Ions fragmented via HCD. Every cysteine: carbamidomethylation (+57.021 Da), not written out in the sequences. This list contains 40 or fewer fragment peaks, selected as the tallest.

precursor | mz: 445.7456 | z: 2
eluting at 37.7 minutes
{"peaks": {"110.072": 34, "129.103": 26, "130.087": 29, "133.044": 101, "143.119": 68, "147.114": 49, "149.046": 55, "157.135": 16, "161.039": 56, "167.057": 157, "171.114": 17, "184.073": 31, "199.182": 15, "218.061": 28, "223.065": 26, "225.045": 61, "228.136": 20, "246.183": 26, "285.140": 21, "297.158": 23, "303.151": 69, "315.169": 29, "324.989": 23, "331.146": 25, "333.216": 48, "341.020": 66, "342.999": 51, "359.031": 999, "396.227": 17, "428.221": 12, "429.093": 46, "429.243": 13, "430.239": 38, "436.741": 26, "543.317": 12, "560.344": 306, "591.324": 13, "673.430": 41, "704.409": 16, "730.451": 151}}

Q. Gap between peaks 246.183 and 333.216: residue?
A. The spacing of 87.033 matches serine (S), whose residue mass is 87.032.

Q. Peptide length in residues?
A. 8 residues in total.

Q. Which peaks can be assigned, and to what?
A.
  147.114 y(1)
  246.183 y(2)
  333.216 y(3)
  560.344 y(5)
  673.430 y(6)
  730.451 y(7)
  218.061 b(2)
  331.146 b(3)
  129.103 y(1)-H2O
  130.087 y(1)-NH3
  543.317 y(5)-NH3
  133.044 a(1)
  303.151 a(3)
  436.741 precursor-H2O²⁺
  297.158 int(INS-H2O)
  315.169 int(INS)

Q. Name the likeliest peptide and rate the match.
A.
#1 CGLINSVK - 99%

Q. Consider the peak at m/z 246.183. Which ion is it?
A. mz=246.183; ion=y(2); description=the last 2 residues (VK), charge 1+

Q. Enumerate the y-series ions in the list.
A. y1, y2, y3, y5, y6 and y7.

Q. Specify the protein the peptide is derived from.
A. GDP-mannose 4,6 dehydratase (GMDS, O60547), residues 142 to 149.

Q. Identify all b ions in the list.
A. b2 and b3.